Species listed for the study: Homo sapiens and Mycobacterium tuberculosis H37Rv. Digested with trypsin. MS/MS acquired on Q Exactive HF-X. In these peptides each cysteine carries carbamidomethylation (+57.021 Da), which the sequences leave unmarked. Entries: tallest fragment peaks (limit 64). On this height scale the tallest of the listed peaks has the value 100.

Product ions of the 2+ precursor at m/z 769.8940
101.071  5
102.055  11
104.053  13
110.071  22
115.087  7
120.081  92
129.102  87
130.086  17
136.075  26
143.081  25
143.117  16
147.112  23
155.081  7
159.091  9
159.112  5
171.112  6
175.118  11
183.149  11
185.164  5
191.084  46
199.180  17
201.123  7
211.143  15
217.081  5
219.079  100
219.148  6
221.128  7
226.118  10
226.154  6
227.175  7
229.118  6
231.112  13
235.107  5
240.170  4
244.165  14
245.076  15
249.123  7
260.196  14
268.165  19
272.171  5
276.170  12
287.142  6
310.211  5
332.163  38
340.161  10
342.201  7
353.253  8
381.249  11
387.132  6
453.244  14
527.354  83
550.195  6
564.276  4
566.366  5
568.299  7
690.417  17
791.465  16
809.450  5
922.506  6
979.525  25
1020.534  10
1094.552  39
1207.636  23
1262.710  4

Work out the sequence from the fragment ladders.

The precursor sits at m/z 769.8940 with charge 2+, so the neutral mass is 1537.773 Da.

y ladder from the C-terminus, baseline water + proton = 19.018:
y1 147.112: +128.094 = K
y2 260.196: +113.084 = L/I
y? 527.354: +267.158 = a gap that this step does not resolve
y? 690.417: +163.063 = Y
y? 791.465: +101.048 = T
y? 922.506: +131.041 = M
y? 979.525: +57.019 = G
y? 1094.552: +115.027 = D
y? 1207.636: +113.084 = L/I
Interval from the last y ion to the full peptide (MH+): 331.14 = a gap that this step does not resolve

b series (read from the N-terminus; start 1.007, a proton):
b2 219.079: +218.072 = tentatively A + M(+15.99), or M + S, order unknown
b3 332.163: +113.084 = L/I

The steps fix [gap 218.072]LLDGMTY[gap 267.158]LK, where a mass stands for residues that they leave open. I and L are not distinguished.

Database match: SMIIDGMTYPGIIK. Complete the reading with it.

Gap 218.072 -> SM (218.073)
Gap 267.158 -> PGI (267.158)
Calculated mass 1537.788 Da; observed 1537.773 Da.

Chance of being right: 90%
Matched peaks: immonium M (104.053), y1-18 (129.102), y1-17 (130.086), immonium Y (136.075), internal-GI-28 (143.117), y1 (147.112), internal-PG (155.081), internal-GI (171.112), a2 (191.084), internal-II-28 (199.180), internal-ID-28 (201.123), b2 (219.079), internal-II (227.175), internal-ID (229.118), y2 (260.196), internal-PGI (268.165), b3 (332.163), internal-IID (342.201), internal-PGII (381.249), y8-17^2 (453.244), y5 (527.354), y6 (690.417), y7 (791.465), y8 (922.506), y9 (979.525), y10 (1094.552), y11 (1207.636)